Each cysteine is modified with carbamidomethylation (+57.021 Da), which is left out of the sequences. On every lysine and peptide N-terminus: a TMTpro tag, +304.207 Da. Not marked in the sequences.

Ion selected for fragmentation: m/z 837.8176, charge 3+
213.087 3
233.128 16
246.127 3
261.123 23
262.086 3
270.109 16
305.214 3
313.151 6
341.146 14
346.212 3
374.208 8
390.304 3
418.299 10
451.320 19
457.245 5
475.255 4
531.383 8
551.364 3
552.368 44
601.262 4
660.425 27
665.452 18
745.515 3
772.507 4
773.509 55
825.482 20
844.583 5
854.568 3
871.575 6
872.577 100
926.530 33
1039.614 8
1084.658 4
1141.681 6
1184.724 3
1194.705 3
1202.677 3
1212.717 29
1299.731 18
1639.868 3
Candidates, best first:
1. IIELVPDGAPYITCITK (confident, 99%)
Modifications: only the fixed ones
Calculated mass: 2510.4315 Da
Error: -0.2 ppm
Bond coverage: 15 of 16
Observed mass: 2510.431 Da
Stretches of unproven order: P6-D7
Fragment annotation: {"int. PD": 213.087, "int. PY-CO": 233.128, "int. PY": 261.123, "int. TC": 262.086, "int. PDG": 270.109, "tag ion": 305.214, "int. PDGA": 341.146, "int. PYI": 374.208, "a_1": 390.304, "b_1": 418.299, "y_1": 451.320, "int. PYIT": 475.255, "b_2": 531.383, "y_2": 552.368, "int. PDGAPY": 601.262, "b_3": 660.425, "y_3": 665.452, "a_4": 745.515, "b_4": 773.509, "y_4": 825.482, "a_5": 844.583, "b_5-H2O": 854.568, "b_5": 872.577, "y_5": 926.530, "y_6": 1039.614, "b_7": 1084.658, "b_8": 1141.681, "a_9": 1184.724, "b_9-H2O": 1194.705, "y_7": 1202.677, "b_9": 1212.717, "y_8": 1299.731, "y_12": 1639.868}

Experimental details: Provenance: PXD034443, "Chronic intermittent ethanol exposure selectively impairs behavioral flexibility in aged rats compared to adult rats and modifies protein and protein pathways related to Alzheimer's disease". Sample organism: Rattus norvegicus. The sample: material: hippocampus; time: aged (70 weeks old at start); tmt mix: ethanol gavage and water gavage rats; fraction: 12. Digested with trypsin. Spectra from Q Exactive HF.